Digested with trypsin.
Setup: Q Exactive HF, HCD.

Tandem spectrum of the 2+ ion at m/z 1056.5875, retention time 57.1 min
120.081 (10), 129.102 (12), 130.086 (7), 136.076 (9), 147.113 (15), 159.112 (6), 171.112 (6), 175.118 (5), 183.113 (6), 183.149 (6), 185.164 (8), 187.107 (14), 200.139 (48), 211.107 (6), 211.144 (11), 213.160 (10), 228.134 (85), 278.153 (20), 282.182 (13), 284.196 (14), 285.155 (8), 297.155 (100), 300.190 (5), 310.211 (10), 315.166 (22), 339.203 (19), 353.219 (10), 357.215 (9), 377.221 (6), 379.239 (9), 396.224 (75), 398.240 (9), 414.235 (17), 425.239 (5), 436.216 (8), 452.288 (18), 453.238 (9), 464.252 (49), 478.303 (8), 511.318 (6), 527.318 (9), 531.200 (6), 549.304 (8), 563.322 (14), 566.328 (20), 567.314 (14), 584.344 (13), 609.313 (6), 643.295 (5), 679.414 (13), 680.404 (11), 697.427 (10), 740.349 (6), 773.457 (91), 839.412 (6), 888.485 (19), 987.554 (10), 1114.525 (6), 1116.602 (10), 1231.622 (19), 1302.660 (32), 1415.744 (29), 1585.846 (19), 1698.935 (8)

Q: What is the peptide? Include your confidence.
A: NLSVIGILADEVDPLVSVMK
Probability correct: 0.99
Alternatives: none in contention

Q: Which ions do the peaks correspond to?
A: [(297.16, "b3-H2O"), (773.46, "y7"), (228.13, "b2"), (396.22, "b4-H2O"), (464.25, "y4"), (200.14, "a2"), (1302.66, "y12"), (1415.74, "y13"), (315.17, "b3"), (278.15, "y2"), (566.33, "b6-H2O"), (1231.62, "y11"), (888.49, "y8"), (1585.85, "y15"), (414.24, "b4"), (147.11, "y1"), (567.31, "b6-NH3"), (187.11, "int(SV)"), (284.20, "int(IGI)"), (563.32, "y5"), (584.34, "b6"), (679.41, "b7-H2O"), (282.18, "int(LSV-H2O)"), (129.10, "y1-H2O"), (211.14, "int(PL)"), (680.40, "b7-NH3"), (697.43, "b7"), (213.16, "int(VI)"), (1116.60, "y10"), (310.21, "int(PLV)"), (987.55, "y9"), (527.32, "b5"), (357.22, "int(SVIG)"), (1698.94, "y16"), (185.16, "int(VI-CO)"), (130.09, "y1-NH3"), (183.15, "int(PL-CO)"), (211.11, "b2-NH3"), (377.22, "y3"), (171.11, "int(IG)"), (159.11, "int(SV-CO)"), (425.24, "int(VDPL)"), (300.19, "int(LSV)")]